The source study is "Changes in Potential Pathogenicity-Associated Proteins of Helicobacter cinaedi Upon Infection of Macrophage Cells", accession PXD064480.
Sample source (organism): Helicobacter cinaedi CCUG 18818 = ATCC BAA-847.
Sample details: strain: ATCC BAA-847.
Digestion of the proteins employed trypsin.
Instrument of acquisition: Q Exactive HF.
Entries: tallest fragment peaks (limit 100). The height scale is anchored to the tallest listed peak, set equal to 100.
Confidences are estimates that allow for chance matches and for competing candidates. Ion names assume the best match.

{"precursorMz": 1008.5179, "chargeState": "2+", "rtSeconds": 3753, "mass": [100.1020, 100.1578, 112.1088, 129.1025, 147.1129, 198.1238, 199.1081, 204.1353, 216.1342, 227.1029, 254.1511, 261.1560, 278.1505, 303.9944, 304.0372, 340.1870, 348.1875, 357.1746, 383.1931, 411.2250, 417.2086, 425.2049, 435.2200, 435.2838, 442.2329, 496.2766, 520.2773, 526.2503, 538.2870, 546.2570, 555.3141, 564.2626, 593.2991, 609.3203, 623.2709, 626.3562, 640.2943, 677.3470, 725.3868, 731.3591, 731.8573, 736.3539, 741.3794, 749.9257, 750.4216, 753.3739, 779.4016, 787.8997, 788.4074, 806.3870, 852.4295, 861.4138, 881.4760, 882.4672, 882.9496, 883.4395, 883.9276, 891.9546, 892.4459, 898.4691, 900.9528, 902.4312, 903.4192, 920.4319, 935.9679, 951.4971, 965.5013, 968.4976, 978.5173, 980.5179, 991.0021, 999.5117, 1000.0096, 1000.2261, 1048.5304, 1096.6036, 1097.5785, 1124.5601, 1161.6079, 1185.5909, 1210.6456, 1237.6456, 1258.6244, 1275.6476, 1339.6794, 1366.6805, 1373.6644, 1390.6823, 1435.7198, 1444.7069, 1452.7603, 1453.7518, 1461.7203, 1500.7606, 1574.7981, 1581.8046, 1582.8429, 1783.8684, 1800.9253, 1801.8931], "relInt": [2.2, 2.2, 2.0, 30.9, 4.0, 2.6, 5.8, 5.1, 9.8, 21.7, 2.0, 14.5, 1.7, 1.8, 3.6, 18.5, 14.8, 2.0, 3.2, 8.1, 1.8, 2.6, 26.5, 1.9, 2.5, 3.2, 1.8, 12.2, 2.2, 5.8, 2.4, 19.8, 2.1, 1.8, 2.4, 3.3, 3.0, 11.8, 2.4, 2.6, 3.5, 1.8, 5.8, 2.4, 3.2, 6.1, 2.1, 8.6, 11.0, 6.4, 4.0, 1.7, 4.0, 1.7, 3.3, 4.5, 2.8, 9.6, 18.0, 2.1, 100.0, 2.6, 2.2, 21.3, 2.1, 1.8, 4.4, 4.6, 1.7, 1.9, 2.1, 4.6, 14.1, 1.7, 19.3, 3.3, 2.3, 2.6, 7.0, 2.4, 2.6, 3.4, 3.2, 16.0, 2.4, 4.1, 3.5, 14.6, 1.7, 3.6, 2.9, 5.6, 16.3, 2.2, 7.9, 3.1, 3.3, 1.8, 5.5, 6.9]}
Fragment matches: 900.9528 = y_17^2 | 129.1025 = y_1-H2O | 435.2200 = y_5 | 227.1029 = int PE | 920.4319 = y_9 | 564.2626 = y_6 | 1048.5304 = y_10 | 340.1870 = int PEL | 892.4459 = y_17-NH3^2 | 1461.7203 = y_14 | 1275.6476 = y_12 | 348.1875 = y_4 | 1390.6823 = y_13 | 261.1560 = y_3 | 1000.0096 = parent-NH3^2 | 526.2503 = int PELAD | 677.3470 = y_7 | 788.4074 = y_15^2+i | 216.1342 = b_2 | 891.9546 = y_17-H2O^2 | 787.8997 = y_15^2 | 411.2250 = int PELA | 1574.7981 = y_15 | 1161.6079 = y_11 | 806.3870 = y_8 | 199.1081 = b_2-NH3 | 741.3794 = b_7 | 546.2570 = y_6-H2O | 1800.9253 = y_17 | 204.1353 = y_2 | 968.4976 = b_9 | 999.5117 = parent-H2O^2 | 147.1129 = y_1 | 852.4295 = y_16^2 | 1444.7069 = y_14-NH3 | 731.8573 = y_14^2+i | 1373.6644 = y_13-NH3 | 1096.6036 = b_10 | 626.3562 = b_6 | 1258.6244 = y_12-NH3 | 1581.8046 = b_14 | 640.2943 = int PELADN | 1452.7603 = b_13 | 198.1238 = b_2-H2O | 731.3591 = y_14^2 | 902.4312 = y_9-H2O | 425.2049 = b_4-NH3 | 1210.6456 = b_11 | 442.2329 = b_4 | 1339.6794 = b_12 | 555.3141 = b_5 | 903.4192 = y_9-NH3 | 538.2870 = b_5-NH3 | 779.4016 = y_15-NH3^2 | 357.1746 = int NEI | 1783.8684 = y_17-NH3 | 951.4971 = b_9-NH3 | 609.3203 = b_6-NH3 | 417.2086 = y_5-H2O | 1435.7198 = b_13-NH3
Sequence: SKPELADNLKNEIESSGGK (prob. 0.99)
Modifications: none
Formula: C84H142N24O33
Monoisotopic mass: 2015.0171 Da
Explained intensity: 83%
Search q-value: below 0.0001
Taxon: Helicobacter cinaedi
Neutral mass: 2015.021 Da
Order not fixed by the main ion series: S1-K2